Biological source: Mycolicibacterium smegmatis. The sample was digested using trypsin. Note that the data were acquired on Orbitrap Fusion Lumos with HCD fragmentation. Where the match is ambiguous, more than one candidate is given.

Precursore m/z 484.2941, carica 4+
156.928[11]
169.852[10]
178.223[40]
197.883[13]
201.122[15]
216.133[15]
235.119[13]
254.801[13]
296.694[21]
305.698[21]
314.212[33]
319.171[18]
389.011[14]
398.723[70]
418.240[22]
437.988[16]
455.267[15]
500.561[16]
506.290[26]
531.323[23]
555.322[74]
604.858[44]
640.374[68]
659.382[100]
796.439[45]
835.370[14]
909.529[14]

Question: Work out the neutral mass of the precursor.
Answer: The value is 1933.147 Da, the product of (m/z − 1.00728) and 4.

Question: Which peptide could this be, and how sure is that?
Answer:
* KSKPTIAVVTLHGAIVSGR - 0.99

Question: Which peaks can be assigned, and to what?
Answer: 201.122 int VT, 216.133 b2, 319.171 y3, 398.723 y8++, 418.240 y4, 455.267 y9++, 531.323 y5, 555.322 y11++, 604.858 y12++, 640.374 y13++, 659.382 y7, 796.439 y8, 909.529 y9

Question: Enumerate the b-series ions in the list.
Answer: b2.